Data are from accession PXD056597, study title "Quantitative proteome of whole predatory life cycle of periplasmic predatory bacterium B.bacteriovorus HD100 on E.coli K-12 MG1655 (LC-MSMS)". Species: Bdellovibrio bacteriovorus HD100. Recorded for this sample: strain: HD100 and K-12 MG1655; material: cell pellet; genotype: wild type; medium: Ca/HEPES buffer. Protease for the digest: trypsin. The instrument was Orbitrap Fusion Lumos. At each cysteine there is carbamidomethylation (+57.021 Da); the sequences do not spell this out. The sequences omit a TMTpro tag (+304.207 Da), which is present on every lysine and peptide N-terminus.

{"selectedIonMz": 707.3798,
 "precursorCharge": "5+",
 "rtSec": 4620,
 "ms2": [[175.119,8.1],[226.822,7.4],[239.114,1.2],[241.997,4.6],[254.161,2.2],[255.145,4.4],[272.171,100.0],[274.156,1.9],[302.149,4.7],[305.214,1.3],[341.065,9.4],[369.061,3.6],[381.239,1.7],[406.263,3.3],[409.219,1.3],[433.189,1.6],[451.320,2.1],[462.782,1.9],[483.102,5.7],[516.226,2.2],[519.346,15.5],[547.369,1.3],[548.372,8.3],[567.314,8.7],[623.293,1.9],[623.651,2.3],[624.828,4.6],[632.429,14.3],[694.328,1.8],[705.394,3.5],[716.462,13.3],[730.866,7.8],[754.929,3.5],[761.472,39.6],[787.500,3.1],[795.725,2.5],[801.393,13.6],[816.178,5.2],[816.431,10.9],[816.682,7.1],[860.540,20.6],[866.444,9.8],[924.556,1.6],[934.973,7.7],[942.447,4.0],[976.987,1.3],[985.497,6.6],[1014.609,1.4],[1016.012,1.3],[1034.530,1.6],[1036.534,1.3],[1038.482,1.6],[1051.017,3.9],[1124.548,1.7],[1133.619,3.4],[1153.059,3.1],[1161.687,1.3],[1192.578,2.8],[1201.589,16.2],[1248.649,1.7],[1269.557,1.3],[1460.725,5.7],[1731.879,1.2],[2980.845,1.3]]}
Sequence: TLIEVPGFMTHSAIPDDKRGDSGIDPR
Confidence: 90%
Calculated monoisotopic mass: 3531.8641 Da
Precursor error: -0.4 ppm
Backbone bonds with an ion: 10 of 26
Protein: Cys/Met metabolism lyase (PLP-dependent) (Bd1386, Q6MN74)
Protein positions: 375-401
Organism: Bdellovibrio bacteriovorus
Residues the ladder does not order: P6-G7, M9-I14, P15-D25
Interpreted peaks:
- 175.119: y1
- 239.114: internal-TH
- 254.161: y2-H2O
- 255.145: y2-NH3
- 272.171: y2
- 302.149: internal-PGF
- 305.214: intact tag
- 406.263: b1
- 409.219: internal-HSAI
- 433.189: internal-PGFM
- 519.346: b2
- 632.429: b3
- 761.472: b4
- 860.540: b5
- 866.444: y13++
- 1014.609: b7
- 1161.687: b8
- 1731.879: y13